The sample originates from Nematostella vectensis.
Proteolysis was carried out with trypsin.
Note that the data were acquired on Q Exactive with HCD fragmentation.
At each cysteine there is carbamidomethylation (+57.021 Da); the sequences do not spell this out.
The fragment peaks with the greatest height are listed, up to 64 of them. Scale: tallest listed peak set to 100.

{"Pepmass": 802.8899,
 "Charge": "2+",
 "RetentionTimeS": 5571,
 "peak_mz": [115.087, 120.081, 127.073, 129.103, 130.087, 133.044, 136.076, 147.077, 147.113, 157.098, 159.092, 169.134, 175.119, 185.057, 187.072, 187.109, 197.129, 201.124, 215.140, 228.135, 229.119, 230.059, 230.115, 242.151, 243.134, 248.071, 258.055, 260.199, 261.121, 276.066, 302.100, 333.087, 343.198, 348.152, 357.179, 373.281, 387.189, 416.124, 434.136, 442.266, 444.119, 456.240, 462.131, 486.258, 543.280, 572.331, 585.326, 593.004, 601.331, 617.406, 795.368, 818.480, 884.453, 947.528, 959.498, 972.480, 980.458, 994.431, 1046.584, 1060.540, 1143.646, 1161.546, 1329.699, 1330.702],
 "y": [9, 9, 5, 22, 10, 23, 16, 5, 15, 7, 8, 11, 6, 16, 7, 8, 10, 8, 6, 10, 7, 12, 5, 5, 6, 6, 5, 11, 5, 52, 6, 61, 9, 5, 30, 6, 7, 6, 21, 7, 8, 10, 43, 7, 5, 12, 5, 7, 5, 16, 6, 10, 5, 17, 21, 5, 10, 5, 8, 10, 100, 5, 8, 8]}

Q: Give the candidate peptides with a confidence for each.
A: CDGEPVENSPFLIK (prob. 99%)

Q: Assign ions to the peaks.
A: 120.081 (imm. F), 129.103 (y1-18), 130.087 (y1-17), 133.044 (a1), 147.113 (y1), 169.134 (int PV-28), 187.072 (int GE), 197.129 (int PV), 201.124 (int VE-28), 229.119 (int VE), 248.071 (a2), 258.055 (b2-18), 260.199 (y2), 276.066 (b2), 302.100 (int DGE), 333.087 (b3), 373.281 (y3), 434.136 (a4), 444.119 (b4-18), 462.131 (b4), 572.331 (y10(2+)), 617.406 (y5), 818.480 (y7), 947.528 (y8), 1046.584 (y9), 1143.646 (y10), 1329.699 (y12), 1330.702 (y12 isotope)

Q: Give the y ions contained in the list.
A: y1, y2, y3, y5, y7, y8, y9, y10 and y12.

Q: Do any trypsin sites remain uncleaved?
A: It has none.

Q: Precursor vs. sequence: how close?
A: The deviation from the calculated m/z of 802.8849 is +6.3 ppm.